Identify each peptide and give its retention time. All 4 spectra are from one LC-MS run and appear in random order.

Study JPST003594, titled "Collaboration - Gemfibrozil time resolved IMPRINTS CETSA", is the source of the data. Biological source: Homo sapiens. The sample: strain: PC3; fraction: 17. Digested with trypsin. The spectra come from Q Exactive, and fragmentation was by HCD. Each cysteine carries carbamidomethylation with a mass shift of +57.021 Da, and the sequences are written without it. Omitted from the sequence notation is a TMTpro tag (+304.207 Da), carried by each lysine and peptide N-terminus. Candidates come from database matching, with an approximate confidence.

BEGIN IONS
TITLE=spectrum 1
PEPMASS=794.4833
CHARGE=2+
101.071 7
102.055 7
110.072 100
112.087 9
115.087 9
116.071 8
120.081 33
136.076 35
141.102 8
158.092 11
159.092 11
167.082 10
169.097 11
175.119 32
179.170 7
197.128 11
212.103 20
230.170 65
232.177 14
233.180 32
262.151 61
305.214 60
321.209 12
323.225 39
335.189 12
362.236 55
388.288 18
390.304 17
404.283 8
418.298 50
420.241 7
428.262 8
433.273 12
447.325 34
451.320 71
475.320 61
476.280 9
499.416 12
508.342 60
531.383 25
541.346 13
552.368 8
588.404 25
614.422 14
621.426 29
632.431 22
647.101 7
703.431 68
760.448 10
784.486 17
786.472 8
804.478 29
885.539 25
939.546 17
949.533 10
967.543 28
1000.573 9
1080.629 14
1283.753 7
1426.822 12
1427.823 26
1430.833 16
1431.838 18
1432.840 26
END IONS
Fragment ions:
451.320 → y1 +K
508.342 → y2 +G
621.426 → y3 +L
784.486 → y4 +Y
885.539 → y5 +T
1000.573 → y6 +D
362.236 → b1 +G
475.320 → b2 +I
588.404 → b3 +L
703.431 → b4 +D
804.478 → b5 +T
967.543 → b6 +Y
1080.629 → b7 +L
786.472 → b5-H2O
949.533 → b6-H2O
447.325 → a2
939.546 → a6
136.076 → immonium Y
305.214 → whole tag
Likeliest peptide: GILDTYLGK (very high)
Retention time: 61.4 min

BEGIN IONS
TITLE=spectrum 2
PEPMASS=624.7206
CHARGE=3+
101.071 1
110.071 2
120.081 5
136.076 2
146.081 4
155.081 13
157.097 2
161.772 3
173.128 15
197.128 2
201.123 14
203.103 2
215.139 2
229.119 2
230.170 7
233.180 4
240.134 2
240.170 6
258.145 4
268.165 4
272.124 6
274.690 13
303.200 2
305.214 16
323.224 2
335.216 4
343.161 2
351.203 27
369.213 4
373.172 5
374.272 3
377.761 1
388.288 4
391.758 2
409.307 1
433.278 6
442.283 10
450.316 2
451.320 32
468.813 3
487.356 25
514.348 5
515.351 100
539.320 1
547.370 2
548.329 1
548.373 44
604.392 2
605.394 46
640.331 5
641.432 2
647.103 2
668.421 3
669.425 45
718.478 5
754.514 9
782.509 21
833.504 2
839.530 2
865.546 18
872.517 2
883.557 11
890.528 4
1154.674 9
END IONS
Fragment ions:
451.320 → y1 +K
548.373 → y2 +P
274.690 → y2 2+
605.394 → y3 +G
303.200 → y3 2+
718.478 → y4 +I
833.504 → y5 +D
890.528 → y6 +G
515.351 → b2 +PL
669.425 → b4 +PG
782.509 → b5 +I
883.557 → b6 +T
1154.674 → b9 +VGD
872.517 → y6-H2O
865.546 → b6-H2O
374.272 → a1
487.356 → a2
641.432 → a4
754.514 → a5
155.081 → internal PG
157.097 → internal VG
173.128 → internal TV-CO
197.128 → internal IT-H2O
201.123 → internal TV
215.139 → internal IT
229.119 → internal DI
240.134 → internal TVG-H2O
258.145 → internal TVG
268.165 → internal LPG
272.124 → internal VGD
343.161 → internal GDIG
369.213 → internal PGIT
373.172 → internal TVGD
305.214 → whole tag
Likeliest peptide: PLPGITVGDIGPK (very high)
Retention time: 62.3 min

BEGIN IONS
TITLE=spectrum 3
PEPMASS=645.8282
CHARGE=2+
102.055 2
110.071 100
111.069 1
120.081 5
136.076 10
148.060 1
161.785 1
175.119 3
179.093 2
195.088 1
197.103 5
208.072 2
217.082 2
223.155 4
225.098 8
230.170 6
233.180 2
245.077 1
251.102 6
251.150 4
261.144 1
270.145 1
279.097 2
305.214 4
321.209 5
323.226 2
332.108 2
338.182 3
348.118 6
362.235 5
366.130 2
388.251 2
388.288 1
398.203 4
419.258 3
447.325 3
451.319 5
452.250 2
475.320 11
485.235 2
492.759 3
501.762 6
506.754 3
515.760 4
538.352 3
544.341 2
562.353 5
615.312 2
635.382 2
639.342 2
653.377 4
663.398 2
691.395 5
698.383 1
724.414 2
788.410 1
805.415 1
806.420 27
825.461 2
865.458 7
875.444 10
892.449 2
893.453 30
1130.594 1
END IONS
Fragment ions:
148.060 → y1 +E
261.144 → y2 +L
398.203 → y3 +H
485.235 → y4 +S
362.235 → b1 +G
475.320 → b2 +I
562.353 → b3 +S
691.395 → b4 +E
806.420 → b5 +D
893.453 → b6 +S
515.760 → b7 2+ +H
544.341 → b3-H2O
788.410 → b5-H2O
875.444 → b6-H2O
506.754 → b7-H2O 2+
447.325 → a2
663.398 → a4
865.458 → a6
197.103 → internal SH-CO
217.082 → internal SE
223.155 → internal HL-CO
225.098 → internal SH
245.077 → internal ED
251.150 → internal HL
332.108 → internal SED
338.182 → internal SHL
102.055 → immonium E
110.071 → immonium H
305.214 → whole tag
Likeliest peptide: GISEDSHLE (very high)
Retention time: 36.0 min

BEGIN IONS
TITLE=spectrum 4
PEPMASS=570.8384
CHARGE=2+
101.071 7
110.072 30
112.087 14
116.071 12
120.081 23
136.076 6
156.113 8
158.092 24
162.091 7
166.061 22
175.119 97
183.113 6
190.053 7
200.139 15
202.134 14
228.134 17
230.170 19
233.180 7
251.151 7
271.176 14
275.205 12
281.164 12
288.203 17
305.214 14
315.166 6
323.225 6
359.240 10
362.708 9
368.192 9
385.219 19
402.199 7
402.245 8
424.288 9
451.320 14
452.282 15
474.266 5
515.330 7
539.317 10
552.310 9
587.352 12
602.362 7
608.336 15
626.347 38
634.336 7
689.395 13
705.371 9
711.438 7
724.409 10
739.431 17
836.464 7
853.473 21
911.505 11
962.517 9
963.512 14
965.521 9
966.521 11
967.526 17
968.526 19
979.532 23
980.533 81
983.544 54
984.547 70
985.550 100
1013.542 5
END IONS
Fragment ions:
175.119 → y1 +R
288.203 → y2 +L
402.245 → y3 +N
515.330 → y4 +L
602.362 → y5 +S
689.395 → y6 +S
452.282 → b1 +F
539.317 → b2 +S
626.347 → b3 +S
739.431 → b4 +L
853.473 → b5 +N
158.092 → y1-NH3
271.176 → y2-NH3
385.219 → y3-NH3
608.336 → b3-H2O
424.288 → a1
711.438 → a4
315.166 → internal SLN
402.199 → internal SSLN
112.087 → immonium R-NH3
120.081 → immonium F
305.214 → whole tag
Likeliest peptide: FSSLNLR (very high)
Retention time: 48.3 min